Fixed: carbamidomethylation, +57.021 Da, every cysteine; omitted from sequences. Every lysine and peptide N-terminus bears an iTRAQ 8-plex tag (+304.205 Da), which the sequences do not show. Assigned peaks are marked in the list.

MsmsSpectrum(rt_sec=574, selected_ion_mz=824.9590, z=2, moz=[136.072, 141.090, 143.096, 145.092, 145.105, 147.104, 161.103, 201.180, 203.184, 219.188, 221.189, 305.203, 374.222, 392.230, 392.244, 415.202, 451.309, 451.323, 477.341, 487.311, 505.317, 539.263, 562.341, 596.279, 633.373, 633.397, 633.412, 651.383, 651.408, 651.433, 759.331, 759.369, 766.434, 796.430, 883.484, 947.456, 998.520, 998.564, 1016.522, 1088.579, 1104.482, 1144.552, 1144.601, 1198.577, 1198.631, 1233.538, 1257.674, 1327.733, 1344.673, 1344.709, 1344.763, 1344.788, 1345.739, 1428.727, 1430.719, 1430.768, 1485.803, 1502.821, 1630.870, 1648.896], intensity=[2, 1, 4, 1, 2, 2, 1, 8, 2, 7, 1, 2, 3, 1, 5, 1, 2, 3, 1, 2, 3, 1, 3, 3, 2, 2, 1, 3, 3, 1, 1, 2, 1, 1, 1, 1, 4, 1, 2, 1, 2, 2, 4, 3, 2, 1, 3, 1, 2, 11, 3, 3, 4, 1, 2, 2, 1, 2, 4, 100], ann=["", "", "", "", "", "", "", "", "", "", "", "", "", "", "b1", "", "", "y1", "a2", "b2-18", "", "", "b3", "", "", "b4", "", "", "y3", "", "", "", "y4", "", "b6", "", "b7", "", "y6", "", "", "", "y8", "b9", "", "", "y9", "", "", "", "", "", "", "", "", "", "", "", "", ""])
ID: SIGAYSDAEK (0.99)
Modifications: only the fixed ones
Theoretical neutral mass: 1647.8929 Da
Explained intensity: 16%
Stretches of unproven order: Y5-S6, A8-E9

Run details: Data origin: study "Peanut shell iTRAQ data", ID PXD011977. Sampled organism(s): Arachis hypogaea. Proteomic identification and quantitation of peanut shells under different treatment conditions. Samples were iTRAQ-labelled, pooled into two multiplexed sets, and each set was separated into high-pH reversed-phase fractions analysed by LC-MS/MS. Sample conditions: run type: fraction series; material: shell; extract: high-pH reversed-phase peptide fraction; itraq channels: mixed treatment conditions. The digest was prepared with trypsin. Measured on TripleTOF 5600.